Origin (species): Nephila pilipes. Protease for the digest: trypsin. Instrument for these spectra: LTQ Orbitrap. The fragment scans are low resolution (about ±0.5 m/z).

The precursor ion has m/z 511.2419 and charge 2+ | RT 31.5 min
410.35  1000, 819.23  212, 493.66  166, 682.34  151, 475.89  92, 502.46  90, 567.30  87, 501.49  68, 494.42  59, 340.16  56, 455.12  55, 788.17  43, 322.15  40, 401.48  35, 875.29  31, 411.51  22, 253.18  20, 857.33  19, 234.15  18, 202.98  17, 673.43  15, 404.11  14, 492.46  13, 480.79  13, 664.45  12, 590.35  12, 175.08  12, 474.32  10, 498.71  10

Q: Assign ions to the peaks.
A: 567.30 (y5), 682.34 (y6), 819.23 (y7), 410.35 (y7++), 475.89 (y8++), 340.16 (b3), 455.12 (b4), 788.17 (b7), 875.29 (b8), 322.15 (b3-H2O), 502.46 (precursor-H2O++)

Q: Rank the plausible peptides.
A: AMHDYGLSK
Certainty: very strong, 99%

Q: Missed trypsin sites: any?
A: No missed sites.

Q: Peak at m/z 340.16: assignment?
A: At m/z 340.16 the ion is b3, which denotes the first 3 residues (AMH), charge 1+.